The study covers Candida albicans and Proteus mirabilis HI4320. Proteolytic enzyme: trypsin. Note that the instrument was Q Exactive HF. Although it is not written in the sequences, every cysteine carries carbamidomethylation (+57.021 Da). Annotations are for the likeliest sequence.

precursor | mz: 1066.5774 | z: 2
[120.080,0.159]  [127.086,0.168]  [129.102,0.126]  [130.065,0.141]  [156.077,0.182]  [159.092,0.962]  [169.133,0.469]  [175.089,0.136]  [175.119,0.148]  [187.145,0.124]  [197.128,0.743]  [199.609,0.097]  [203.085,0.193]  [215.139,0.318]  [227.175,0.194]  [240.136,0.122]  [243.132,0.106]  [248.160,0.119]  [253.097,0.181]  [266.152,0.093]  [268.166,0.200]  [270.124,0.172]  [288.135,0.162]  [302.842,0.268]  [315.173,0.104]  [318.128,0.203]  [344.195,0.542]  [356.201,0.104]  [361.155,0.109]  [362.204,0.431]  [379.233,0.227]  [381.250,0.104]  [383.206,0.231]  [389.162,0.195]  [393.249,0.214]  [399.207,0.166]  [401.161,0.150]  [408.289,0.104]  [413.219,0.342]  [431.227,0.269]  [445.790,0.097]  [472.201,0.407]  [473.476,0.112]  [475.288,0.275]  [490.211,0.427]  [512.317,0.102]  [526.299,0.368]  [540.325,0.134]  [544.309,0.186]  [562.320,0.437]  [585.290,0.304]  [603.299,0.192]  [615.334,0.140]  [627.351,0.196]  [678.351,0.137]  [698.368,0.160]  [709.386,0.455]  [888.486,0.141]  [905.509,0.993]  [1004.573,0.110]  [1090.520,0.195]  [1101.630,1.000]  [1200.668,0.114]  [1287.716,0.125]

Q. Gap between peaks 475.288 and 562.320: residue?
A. A residue mass of 87.032, that of serine (S), matches the observed gap of 87.032.

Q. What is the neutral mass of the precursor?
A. The value is 2131.140 Da, the product of (m/z − 1.00728) and 2.

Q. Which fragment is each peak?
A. y(2) +TK 248.160, y(3) +N 362.204, y(4) +I 475.288, y(5) +S 562.320, y(6) +F 709.386, y(8) +PV 905.509, y(9) +V 1004.573, y(10) +P 1101.630, y(12) +SV 1287.716, b(2) +AM 203.085, b(3) +W 389.162, b(4) +T 490.211, b(5) +L 603.299, y(1)-18 129.102, y(3)-18 344.195, y(5)-18 544.309, y(8)-17 888.486, b(4)-18 472.201, b(5)-18 585.290, b(6)-18 698.368, a(2) 175.089, VP-28 internal 169.133, TL-28 internal 187.145, VP internal 197.128, TL internal 215.139, LL internal 227.175, LE internal 243.132, WT-18 internal 270.124, WT internal 288.135, MW internal 318.128, VPVP internal 393.249, PVFS internal 431.227, PVPVFS internal 627.351, Imm-F 120.080, Imm-W 159.092

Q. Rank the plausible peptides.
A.
- AMWTLLESVPVPVFSINTK: almost certain

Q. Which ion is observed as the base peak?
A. m/z: 1101.630 | Ion: y(10) | Description: the last 10 residues (PVPVFSINTK), charge 1+

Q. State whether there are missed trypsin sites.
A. No missed cleavages.

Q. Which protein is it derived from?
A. HTH-type transcriptional regulatory protein TyrR (tyrR, B4EWJ9, Proteus mirabilis), residues 81 to 99.